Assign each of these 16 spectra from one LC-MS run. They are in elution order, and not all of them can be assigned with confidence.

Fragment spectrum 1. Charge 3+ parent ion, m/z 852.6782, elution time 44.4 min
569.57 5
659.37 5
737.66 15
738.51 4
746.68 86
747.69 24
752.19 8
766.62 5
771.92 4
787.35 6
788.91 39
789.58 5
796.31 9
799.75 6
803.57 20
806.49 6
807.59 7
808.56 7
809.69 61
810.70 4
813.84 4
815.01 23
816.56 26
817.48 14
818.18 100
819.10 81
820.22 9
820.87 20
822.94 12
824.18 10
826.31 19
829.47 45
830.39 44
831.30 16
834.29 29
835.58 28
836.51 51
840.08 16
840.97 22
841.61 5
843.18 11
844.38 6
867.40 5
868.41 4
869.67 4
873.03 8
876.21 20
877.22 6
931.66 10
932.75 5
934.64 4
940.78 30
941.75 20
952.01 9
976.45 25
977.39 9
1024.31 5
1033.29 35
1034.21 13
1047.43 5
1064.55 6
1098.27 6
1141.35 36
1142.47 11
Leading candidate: unassigned

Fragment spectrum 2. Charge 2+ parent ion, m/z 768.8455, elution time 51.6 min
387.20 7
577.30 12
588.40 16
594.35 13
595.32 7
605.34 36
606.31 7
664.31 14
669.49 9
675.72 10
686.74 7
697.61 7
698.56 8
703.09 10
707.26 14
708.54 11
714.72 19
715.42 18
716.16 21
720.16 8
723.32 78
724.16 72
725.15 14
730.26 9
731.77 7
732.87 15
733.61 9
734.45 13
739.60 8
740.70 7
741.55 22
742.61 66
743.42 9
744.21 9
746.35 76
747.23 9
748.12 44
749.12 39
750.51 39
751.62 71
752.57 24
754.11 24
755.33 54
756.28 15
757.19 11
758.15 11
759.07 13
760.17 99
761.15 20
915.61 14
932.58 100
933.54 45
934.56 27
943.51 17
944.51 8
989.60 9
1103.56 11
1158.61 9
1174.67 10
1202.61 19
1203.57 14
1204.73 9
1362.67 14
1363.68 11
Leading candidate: [Carbamidomethyl]-GSC[Carbamidomethyl]SRPQLC[Carbamidomethyl]VC[Carbamidomethyl]R
Confidence: 60%
Next best: something else (confidence 40%)
Fragment matches: a5 or y4-17 = 577.30, b5-17 or y9^2+ = 588.40, y4 = 594.35, b5 = 605.34, b5 isotope = 606.31, y5 = 707.26, prec-18^2+ = 760.17, y7 = 932.58, y7 isotope = 933.54, b8 = 943.51, b8 isotope = 944.51, b9 = 1103.56, y9-17 = 1158.61, b10 = 1202.61, b10 isotope = 1203.57, b11 = 1362.67, b11 isotope = 1363.68

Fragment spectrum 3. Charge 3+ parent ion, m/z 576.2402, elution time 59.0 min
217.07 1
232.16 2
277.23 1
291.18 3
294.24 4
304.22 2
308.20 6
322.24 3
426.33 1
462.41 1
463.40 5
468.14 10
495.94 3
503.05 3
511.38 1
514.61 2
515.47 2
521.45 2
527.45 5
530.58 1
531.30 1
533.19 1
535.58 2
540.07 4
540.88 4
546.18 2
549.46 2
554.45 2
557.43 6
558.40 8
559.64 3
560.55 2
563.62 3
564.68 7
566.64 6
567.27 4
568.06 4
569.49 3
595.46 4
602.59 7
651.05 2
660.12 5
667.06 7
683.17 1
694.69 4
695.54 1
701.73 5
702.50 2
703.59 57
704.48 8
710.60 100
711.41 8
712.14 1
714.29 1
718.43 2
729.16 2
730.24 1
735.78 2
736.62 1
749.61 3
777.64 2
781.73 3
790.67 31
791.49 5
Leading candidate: FC[Carbamidomethyl]SEAQFEC[Propionamide]QNHR
Confidence: 65%
Next best: something else (confidence 35%)
Fragment matches: b2 = 308.20, y11-18^3+ = 468.14, y11^2+ = 710.60, y12^2+ = 790.67

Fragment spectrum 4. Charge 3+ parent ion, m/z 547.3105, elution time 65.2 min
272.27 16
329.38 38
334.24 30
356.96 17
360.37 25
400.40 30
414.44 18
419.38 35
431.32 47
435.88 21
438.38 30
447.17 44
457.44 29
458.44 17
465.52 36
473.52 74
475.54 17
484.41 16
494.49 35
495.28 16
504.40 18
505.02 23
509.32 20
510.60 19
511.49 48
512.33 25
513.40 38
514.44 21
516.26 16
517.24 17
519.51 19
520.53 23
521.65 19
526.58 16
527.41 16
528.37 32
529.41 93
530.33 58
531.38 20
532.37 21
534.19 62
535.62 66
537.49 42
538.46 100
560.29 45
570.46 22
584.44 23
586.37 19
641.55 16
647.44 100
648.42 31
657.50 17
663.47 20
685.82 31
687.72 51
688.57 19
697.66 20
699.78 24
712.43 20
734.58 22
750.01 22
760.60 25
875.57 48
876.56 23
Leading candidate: ELLREE[Carbamidomethyl]TGAALKPR
Confidence: 20%
Next best: ELLRE[Carbamidomethyl]ETGAALKPR (confidence 10%); something else (confidence 70%)
Fragment matches, assuming the first: y2 = 272.27, y9^3+ = 334.24, y7^2+ = 356.96, y3 = 400.40, b6^2+ = 414.44, b8-18^2+ or a4 = 484.41, y4 = 513.40, y5 = 584.44, b5 = 641.55, y12^2+ = 699.78, y7 = 712.43

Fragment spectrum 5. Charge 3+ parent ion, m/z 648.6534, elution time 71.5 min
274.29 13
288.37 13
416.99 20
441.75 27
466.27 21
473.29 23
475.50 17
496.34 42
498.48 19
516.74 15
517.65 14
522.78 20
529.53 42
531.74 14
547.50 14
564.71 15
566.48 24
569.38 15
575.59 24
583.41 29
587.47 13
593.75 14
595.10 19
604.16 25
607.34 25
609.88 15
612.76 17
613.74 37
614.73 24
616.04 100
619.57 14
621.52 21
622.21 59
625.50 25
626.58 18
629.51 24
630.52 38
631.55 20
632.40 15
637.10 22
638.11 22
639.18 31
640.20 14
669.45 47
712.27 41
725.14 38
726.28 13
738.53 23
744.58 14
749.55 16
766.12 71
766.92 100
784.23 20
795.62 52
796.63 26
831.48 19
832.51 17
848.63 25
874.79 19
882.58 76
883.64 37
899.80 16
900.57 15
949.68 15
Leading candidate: VPGH[Carbamidomethyl]EDGVTISGLEPDHK
Confidence: 25%
Next best: VPGHED[Carbamidomethyl]GVTISGLEPDHK (confidence 20%); VPGHE[Carbamidomethyl]DGVTISGLEPDHK (confidence 20%); [Carbamidomethyl]-VPGHEDGVTISGLEPDHK (confidence 5%); something else (confidence 30%)
Fragment matches, assuming the first: b9^2+ = 475.50, y4 = 496.34, y9^2+ = 498.48, b11^2+ = 575.59, b12^2+ = 604.16, y17^3+ = 616.04, y5 = 625.50, b14^2+ = 725.14, y6 = 738.53, b7 = 749.55, y7 = 795.62, y7 isotope = 796.63, b8 = 848.63, y16^2+ = 874.79, y8 = 882.58, y8 isotope = 883.64, b17^2+ = 899.80, b9 = 949.68

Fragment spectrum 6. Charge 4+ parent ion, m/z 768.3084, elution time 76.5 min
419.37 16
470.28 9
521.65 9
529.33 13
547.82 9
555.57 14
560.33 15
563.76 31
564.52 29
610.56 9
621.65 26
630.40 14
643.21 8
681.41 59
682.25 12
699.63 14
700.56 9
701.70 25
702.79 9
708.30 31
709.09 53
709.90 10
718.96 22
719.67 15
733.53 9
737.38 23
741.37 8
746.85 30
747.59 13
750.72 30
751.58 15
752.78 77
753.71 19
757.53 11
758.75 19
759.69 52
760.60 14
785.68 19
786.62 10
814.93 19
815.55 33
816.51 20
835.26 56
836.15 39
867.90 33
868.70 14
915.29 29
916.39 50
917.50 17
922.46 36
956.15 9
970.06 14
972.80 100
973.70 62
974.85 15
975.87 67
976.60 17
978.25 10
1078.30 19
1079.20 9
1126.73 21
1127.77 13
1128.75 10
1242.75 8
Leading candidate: C[Carbamidomethyl]R[Deamidated]PC[Carbamidomethyl]DC[Carbamidomethyl]HEAGTAPGVC[Carbamidomethyl]DPLTGQC[Carbamidomethyl]YC[Carbamidomethyl]K
Confidence: 30%
Next best: C[Carbamidomethyl]RPC[Carbamidomethyl]DC[Carbamidomethyl]HEAGTAPGVC[Carbamidomethyl]DPLTGQC[Carbamidomethyl]YC[Carbamidomethyl]K selected as M+1 (confidence 10%); something else (confidence 60%)
Fragment matches, assuming the first: y3 = 470.28, y10^2+ = 621.65, y4 = 630.40, b17-18^3+ = 643.21, y11^2+ = 701.70, b12^2+ = 709.09, b13^2+ = 757.53, y6 = 815.55, y6 isotope = 816.51, b15^2+ = 835.26, b23^3+ = 867.90, y7 = 916.39, y7 isotope = 917.50, b24^3+ = 922.46, b17^2+ = 972.80, b25^3+ = 975.87, y18^2+ = 978.25, b19^2+ = 1078.30, y9 = 1126.73, y9 isotope = 1127.77

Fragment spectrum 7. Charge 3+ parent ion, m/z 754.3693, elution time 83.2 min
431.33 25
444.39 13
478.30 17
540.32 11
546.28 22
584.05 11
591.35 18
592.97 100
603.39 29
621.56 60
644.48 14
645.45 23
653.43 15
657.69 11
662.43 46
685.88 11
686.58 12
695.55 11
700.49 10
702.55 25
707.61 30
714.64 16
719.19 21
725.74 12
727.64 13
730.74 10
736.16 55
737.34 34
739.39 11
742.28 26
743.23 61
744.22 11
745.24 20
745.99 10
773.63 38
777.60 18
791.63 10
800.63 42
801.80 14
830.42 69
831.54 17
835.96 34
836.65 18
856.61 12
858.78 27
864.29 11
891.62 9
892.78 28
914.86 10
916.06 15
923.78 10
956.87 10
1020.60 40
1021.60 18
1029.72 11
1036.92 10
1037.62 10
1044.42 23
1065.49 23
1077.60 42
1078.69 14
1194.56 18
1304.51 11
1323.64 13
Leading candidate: VSYQLADGGE[Carbamidomethyl]PQSVQVDGQAR
Confidence: 45%
Next best: VSYQLAD[Carbamidomethyl]GGEPQSVQVDGQAR (confidence 10%); VSYQLADGGEPQSVQVD[Carbamidomethyl]GQAR (confidence 10%); something else (confidence 35%)
Fragment matches, assuming the first: y4 = 431.33, b4 = 478.30, y5 = 546.28, b5 = 591.35, y11^2+ = 592.97, b6-18 = 644.48, y6 = 645.45, b6 = 662.43, y12^2+ = 685.88, b13^2+ = 695.55, y13^2+ = 714.64, b14-18^2+ = 736.16, y14^2+ = 743.23, b14^2+ = 745.24, y7 = 773.63, b7 = 777.60, y15^2+ = 800.63, y16^2+ = 835.96, b16^2+ = 858.78, b9 = 891.62, y17^2+ = 892.78, b17^2+ = 916.06, y18^2+ = 956.87, b10 = 1077.60, b10 isotope = 1078.69

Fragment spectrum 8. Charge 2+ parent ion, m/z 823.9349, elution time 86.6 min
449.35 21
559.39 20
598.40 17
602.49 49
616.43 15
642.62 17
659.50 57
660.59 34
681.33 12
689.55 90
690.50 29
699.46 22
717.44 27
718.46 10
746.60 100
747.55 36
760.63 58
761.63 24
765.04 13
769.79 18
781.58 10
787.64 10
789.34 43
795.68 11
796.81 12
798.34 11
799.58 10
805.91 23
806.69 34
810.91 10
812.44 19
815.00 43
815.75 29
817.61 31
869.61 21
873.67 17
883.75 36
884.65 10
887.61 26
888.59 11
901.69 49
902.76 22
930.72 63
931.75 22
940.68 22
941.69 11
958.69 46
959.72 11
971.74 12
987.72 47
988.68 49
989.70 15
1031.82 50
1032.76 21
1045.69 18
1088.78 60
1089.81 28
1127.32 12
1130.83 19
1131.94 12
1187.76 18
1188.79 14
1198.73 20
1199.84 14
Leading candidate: no peptide assigned

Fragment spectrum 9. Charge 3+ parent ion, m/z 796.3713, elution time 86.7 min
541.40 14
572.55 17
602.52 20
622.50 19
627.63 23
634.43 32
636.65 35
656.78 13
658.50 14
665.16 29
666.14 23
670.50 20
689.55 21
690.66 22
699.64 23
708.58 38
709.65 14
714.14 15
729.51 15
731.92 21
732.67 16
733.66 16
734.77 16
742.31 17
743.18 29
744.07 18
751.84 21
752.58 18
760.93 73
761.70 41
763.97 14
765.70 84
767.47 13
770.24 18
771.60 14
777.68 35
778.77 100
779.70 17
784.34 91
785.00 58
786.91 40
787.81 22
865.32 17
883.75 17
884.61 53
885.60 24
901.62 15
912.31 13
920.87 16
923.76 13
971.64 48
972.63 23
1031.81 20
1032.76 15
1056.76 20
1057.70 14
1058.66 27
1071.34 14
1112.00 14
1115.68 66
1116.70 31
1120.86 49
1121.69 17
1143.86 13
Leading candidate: KVAELEEEQ[Deamidated]SQGSSSYSDWVK
Confidence: 40%
Next best: KVAELEEEQSQ[Deamidated]GSSSYSDWVK (confidence 30%); KVAELEEEQSQGSSSYSDWVK selected as M+1 (confidence 20%)
Organism: Homo sapiens
Fragment matches, assuming the first: b5 = 541.40, y11^2+ = 622.50, y5 = 634.43, b6 = 670.50, b14^2+ = 752.58, a7 = 771.60, y7 = 884.61, y7 isotope = 885.60, y8 = 971.64, y8 isotope = 972.63, y9 = 1058.66, y10 = 1115.68, y10 isotope = 1116.70

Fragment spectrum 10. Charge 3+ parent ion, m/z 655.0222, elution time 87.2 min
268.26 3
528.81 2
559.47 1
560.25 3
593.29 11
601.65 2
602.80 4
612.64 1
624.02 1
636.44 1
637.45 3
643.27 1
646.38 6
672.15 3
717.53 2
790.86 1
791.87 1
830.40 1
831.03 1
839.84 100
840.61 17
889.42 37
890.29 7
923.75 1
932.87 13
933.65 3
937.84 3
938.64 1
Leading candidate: VSVPTH[Carbamidomethyl]PEAVGDASLTVVK
Confidence: 25%
Next best: VSVPTHPE[Carbamidomethyl]AVGDASLTVVK (confidence 10%); something else (confidence 65%)
Fragment matches, assuming the first: b3-18 = 268.26, y16^3+ = 560.25, y17^3+ = 593.29, y6 = 646.38, y16^2+ = 839.84, y9 or y17^2+ = 889.42, y18^2+ = 932.87

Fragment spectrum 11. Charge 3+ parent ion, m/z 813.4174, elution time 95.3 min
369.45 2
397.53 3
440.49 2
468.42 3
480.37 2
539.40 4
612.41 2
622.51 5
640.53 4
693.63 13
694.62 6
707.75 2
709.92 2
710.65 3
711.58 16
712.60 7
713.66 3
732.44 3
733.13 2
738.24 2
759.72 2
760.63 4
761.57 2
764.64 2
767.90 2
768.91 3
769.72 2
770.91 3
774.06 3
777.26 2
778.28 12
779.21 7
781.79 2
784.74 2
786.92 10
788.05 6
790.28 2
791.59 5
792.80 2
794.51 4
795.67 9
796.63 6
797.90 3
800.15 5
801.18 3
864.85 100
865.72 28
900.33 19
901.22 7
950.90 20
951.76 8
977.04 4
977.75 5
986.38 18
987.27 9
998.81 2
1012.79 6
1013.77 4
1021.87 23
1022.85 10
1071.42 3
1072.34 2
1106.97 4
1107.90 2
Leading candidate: LLAVAATAPPDAPNRE[Carbamidomethyl]EVFDER
Confidence: 15%
Next best: LLAVAATAPPDAPNREEVFD[Carbamidomethyl]ER (confidence 5%); LLAVAATAPPDAPNREE[Carbamidomethyl]VFDER (confidence 5%); LLAVAATAPPDAPNREEVFDE[Carbamidomethyl]R (confidence 5%); something else (confidence 70%)
Fragment matches, assuming the first: b5 = 468.42, b6 = 539.40, b7 = 640.53, y11^2+ = 709.92, b8 = 711.58, b8 isotope = 712.60, y6 = 794.51, y14^2+ = 864.85, y15^2+ = 900.33, y16^2+ = 950.90, y17^2+ = 986.38, y18^2+ = 1021.87

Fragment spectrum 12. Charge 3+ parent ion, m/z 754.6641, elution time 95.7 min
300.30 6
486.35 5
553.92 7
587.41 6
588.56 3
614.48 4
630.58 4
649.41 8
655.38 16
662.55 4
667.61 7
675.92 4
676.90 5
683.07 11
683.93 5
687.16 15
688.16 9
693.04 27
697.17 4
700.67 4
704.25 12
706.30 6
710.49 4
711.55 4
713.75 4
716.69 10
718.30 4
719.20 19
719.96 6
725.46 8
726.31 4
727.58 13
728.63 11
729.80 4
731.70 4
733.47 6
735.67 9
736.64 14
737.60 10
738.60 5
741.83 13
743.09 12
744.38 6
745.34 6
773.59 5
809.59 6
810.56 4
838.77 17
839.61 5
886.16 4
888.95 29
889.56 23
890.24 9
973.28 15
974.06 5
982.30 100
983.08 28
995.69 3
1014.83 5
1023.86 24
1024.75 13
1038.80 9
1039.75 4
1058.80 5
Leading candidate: DAIWTE[Carbamidomethyl]RPFNSDSYSEC[Carbamidomethyl]K
Confidence: 35%
Next best: DAIWTERPFNSD[Carbamidomethyl]SYSEC[Carbamidomethyl]K (confidence 15%); DAIWTERPFNSDSYSE[Carbamidomethyl]C[Carbamidomethyl]K (confidence 15%); something else (confidence 35%)
Fragment matches, assuming the first: b3 = 300.30, b4 = 486.35, y16^3+ = 693.04, y17^3+ = 716.69, y13^2+ = 838.77, y14^2+ = 888.95, y15^2+ = 982.30, y16^2+ = 1038.80

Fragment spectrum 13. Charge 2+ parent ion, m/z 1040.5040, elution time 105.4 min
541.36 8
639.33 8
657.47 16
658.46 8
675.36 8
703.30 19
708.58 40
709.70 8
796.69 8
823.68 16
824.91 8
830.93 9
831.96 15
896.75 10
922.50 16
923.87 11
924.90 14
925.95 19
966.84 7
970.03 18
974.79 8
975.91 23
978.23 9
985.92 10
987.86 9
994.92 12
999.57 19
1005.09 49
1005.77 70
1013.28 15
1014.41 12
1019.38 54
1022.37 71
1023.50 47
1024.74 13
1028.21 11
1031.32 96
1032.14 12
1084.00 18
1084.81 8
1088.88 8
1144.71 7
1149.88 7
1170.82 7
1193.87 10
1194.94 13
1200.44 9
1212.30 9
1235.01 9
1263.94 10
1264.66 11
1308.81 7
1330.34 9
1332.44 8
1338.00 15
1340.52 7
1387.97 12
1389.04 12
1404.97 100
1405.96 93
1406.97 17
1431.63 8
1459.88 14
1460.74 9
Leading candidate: ETGSGGWPN[Deamidated]GLTVDYLEKR
Confidence: 85%
Next best: something else (confidence 15%)
Formula: C91H138N24O32
Backbone bonds with an ion: 8 of 18
Organism: Homo sapiens
Fragment matches: b7-18 = 657.47, b7-18 isotope = 658.46, b7 = 675.36, y5 = 708.58, y5 isotope = 709.70, y13^2+ = 796.69, y6 = 823.68, y7 = 922.50, y17^2+ = 925.95, prec-18^2+ = 1031.32, y10 = 1193.87, y11 = 1308.81, y12-18 = 1387.97, y12-18 isotope = 1389.04

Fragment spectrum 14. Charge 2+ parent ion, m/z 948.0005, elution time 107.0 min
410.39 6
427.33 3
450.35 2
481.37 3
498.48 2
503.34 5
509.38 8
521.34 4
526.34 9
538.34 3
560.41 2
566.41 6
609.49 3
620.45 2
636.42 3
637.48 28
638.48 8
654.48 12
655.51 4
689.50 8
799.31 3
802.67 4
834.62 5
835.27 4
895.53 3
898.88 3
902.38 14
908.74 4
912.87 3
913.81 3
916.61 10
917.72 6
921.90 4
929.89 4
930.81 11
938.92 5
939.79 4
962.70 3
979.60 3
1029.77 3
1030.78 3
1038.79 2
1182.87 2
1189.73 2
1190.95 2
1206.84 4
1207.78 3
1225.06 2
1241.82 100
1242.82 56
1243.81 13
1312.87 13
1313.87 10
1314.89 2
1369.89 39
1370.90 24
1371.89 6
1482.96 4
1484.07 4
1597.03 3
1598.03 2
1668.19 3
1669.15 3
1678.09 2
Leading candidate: VQANLGAPDINIEGLD[Carbamidomethyl]AK
Confidence: 50%
Next best: VQANLGAPDINIE[Carbamidomethyl]GLDAK (confidence 20%); something else (confidence 30%)
Fragment matches, assuming the first: a5 = 498.48, y4 = 503.34, b5-17 = 509.38, b5 = 526.34, y5 = 560.41, b6-17 = 566.41, b7-18 = 636.42, b7-17 = 637.48, b7-17 isotope = 638.48, b7 = 654.48, b7 isotope = 655.51, y6 = 689.50, y7 = 802.67, y16^2+ = 834.62, y8 = 916.61, y8 isotope = 917.72, b10-17 = 962.70, b10 = 979.60, y9 = 1029.77, b12-17 = 1189.73, b12 = 1206.84, b12 isotope = 1207.78, y11 = 1241.82, y11 isotope = 1242.82, y12 = 1312.87, y12 isotope = 1313.87, y13 = 1369.89, y13 isotope = 1370.90, y14 = 1482.96, y14 isotope = 1484.07, y15 = 1597.03, y15 isotope = 1598.03, b16 = 1678.09

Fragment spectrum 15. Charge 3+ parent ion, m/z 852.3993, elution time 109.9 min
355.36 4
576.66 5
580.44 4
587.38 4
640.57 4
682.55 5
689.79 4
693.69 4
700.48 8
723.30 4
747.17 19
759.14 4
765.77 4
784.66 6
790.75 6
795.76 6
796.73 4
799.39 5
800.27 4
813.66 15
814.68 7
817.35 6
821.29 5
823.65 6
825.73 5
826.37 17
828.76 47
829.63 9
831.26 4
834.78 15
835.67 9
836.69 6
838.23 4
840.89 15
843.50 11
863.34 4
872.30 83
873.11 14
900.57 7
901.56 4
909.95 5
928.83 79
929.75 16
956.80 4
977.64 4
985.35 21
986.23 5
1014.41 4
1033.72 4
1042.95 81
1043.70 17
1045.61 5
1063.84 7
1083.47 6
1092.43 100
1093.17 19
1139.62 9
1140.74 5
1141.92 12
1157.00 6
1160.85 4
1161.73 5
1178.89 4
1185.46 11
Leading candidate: ADSVVDLLSYNVQGSGETTYDH[Carbamidomethyl]K
Confidence: 35%
Next best: ADSVVDLLSYNVQGSGETTYD[Carbamidomethyl]HK (confidence 30%); ADSVVDLLSYNVQGSGE[Carbamidomethyl]TTYDHK (confidence 5%); something else (confidence 30%)
Fragment matches, assuming the first: b4-18 = 355.36, b6 = 587.38, y11^2+ = 640.57, b7-18 = 682.55, b7 = 700.48, y13^2+ = 747.17, b8 = 813.66, b8 isotope = 814.68, y14^2+ = 828.76, y15^2+ = 872.30, b9 = 900.57, b9 isotope = 901.56, y16^2+ = 928.83, y17^2+ = 985.35, y18^2+ = 1042.95, b10 = 1063.84, y19^2+ = 1092.43, y20^2+ = 1141.92, y21^2+ = 1185.46

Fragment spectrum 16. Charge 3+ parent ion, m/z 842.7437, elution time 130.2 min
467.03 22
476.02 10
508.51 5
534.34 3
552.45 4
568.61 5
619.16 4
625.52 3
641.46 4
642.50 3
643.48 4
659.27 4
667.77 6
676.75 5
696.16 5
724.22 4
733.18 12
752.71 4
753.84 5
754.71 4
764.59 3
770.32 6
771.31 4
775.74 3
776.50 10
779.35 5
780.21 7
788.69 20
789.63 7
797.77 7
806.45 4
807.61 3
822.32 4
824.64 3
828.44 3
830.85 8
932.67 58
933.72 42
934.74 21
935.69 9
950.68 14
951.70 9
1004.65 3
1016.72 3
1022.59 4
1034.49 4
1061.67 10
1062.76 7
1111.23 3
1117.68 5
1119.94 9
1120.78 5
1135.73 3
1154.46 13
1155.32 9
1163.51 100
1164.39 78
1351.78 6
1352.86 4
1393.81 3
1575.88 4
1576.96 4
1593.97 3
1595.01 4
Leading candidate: IM[Oxidation]KAQAYQ[Deamidated]TGKDISTNYYASQK
Confidence: 15%
Next best: IM[Oxidation]KAQAYQTGKDISTN[Deamidated]YYASQK (confidence 5%); IM[Oxidation]KAQAYQTGKDISTNYYASQ[Deamidated]K (confidence 5%); something else (confidence 75%)
Fragment matches, assuming the first: b8^2+ = 476.02, b6 = 659.27, b12^2+ = 676.75, b13^2+ = 733.18, y14^2+ = 788.69, b7 = 822.32, y9 = 1061.67, y9 isotope = 1062.76, y14 = 1575.88, y14 isotope = 1576.96

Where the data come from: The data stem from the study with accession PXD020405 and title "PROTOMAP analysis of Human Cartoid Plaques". Source organism: Homo sapiens. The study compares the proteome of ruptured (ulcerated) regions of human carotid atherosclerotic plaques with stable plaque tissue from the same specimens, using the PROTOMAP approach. Experimental condition: material: carotid atherosclerotic plaque tissue; clinical group: carotid atherosclerosis; method: SDS-PAGE in-gel tryptic digest, label-free LC-MS/MS; fraction: gel band 1. Enzyme: trypsin. Fragmentation was done with CID. Low-resolution MS/MS; allow 0.5 m/z on fragment masses.